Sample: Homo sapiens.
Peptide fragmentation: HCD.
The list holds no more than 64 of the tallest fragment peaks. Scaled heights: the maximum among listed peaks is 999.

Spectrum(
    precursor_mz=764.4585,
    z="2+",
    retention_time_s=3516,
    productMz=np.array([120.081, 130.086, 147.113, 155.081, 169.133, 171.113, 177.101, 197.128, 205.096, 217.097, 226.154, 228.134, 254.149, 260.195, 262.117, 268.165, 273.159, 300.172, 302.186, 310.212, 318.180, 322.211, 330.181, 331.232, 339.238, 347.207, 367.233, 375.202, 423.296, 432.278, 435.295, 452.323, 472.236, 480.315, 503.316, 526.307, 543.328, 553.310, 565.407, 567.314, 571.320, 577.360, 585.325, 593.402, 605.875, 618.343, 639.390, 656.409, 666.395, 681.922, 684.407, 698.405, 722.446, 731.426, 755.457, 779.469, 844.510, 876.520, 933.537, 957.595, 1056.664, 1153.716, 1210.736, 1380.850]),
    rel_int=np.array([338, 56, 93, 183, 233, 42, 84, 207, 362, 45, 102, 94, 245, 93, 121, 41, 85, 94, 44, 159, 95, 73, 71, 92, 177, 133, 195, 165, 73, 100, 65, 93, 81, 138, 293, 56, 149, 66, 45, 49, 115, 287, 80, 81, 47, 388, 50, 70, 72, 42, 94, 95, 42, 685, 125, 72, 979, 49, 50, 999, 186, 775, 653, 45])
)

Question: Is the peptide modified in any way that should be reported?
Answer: Nope.

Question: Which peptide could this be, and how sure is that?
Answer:
1. FGLGPVLLLDATALK (firm)

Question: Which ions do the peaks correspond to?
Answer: immonium F (120.081); y1-NH3 (130.086); y1 (147.113); internal-GP (155.081); internal-PV-CO (169.133); internal-GL (171.113); a2 (177.101); internal-PV (197.128); b2 (205.096); internal-GLG (228.134); internal-GPV (254.149); y2 (260.195); internal-LGP (268.165); b3-H2O (300.172); internal-PVL (310.212); b3 (318.180); y3 (331.232); a4 (347.207); internal-LGPV (367.233); b4 (375.202); internal-PVLL (423.296); y4 (432.278); y5 (503.316); a6 (543.328); b6-H2O (553.310); b6 (571.320); y11 2+ (577.360); y12 2+ (605.875); y6 (618.343); a7 (656.409); b7-H2O (666.395); y14-H2O 2+ (681.922); b7 (684.407); y7 (731.426); precursor-H2O 2+ (755.457); y8 (844.510); y9 (957.595); y10 (1056.664); y11 (1153.716); y12 (1210.736); y14 (1380.850)

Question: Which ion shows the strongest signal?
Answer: mz=957.595; ion=y9; description=the last 9 residues (LLLDATALK), charge 1+

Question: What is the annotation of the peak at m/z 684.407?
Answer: m/z: 684.407 | Ion: b7 | Description: the first 7 residues (FGLGPVL), charge 1+

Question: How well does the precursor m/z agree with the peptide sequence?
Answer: A theoretical m/z of 764.4609 puts the error at -3.1 ppm.